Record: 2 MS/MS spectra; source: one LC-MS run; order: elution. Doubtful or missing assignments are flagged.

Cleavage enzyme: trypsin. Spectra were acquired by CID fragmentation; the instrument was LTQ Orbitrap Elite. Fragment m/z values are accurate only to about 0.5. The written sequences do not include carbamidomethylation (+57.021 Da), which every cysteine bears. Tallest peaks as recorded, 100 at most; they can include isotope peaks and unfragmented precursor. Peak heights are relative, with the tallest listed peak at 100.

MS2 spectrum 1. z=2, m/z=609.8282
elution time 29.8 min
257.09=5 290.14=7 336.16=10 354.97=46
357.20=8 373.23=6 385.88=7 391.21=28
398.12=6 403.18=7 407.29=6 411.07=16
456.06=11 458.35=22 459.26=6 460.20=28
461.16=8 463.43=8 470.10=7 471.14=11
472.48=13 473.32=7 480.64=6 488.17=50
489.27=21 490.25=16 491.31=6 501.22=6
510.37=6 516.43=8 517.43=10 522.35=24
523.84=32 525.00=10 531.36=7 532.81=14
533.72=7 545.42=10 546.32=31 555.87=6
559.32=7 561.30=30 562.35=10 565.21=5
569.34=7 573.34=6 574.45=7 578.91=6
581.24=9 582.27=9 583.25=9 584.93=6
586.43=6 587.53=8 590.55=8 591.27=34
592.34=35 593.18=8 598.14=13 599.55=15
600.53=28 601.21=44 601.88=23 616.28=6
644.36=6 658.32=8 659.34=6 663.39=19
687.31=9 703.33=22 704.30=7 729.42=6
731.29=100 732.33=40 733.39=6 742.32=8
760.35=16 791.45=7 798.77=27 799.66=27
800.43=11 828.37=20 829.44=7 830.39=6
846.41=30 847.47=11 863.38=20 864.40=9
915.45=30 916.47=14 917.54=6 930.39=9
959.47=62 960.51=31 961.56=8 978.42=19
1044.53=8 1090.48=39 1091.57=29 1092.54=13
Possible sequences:
1. KMLDK[+42.0106]AVSER | secure, 99%
Mods: acetylation on K5; Elemental formula: C51H91N15O17S; Intensity explained: 45%; Cleavages seen: 9 of 9; Protein: Histone acetyltransferase p300 (EP300, Q09472); Residues: 1469-1478; Species: Homo sapiens
Identified fragments:
b3 373.23
y3 391.21
b8++ 458.35
a4 460.20
b4-H2O 470.10
b4-NH3 471.14
b4 488.17
b4 M+1 489.27
y4 490.25
y4 M+1 491.31
y5 561.30
y5 M+1 562.35
parent-H2O++ 601.21
b5 658.32
b6 729.42
y6 731.29
y6 M+1 732.33
b7 or y7-H2O 828.37
y7 846.41
y7 M+1 847.47
b8 915.45
b8 M+1 916.47
y8 959.47
y8 M+1 960.51
b9 1044.53
y9 1090.48
y9 M+1 1091.57

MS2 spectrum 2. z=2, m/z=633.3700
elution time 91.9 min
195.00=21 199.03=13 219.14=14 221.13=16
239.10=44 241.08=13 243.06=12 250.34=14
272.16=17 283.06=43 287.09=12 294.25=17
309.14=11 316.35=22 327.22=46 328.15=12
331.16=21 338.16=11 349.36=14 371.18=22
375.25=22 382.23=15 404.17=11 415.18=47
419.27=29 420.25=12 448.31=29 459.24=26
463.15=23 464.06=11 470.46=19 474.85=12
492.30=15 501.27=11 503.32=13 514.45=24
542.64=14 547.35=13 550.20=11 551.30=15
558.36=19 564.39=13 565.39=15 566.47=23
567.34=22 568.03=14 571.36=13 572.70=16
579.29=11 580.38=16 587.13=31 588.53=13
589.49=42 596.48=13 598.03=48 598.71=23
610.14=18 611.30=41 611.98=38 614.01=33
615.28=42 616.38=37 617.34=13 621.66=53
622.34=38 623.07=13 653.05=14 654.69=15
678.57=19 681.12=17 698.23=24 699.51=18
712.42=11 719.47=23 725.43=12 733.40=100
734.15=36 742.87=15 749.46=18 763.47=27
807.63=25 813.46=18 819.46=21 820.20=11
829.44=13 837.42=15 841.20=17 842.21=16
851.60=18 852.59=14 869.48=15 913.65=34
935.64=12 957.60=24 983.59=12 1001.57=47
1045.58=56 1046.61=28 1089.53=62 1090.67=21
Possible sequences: unassigned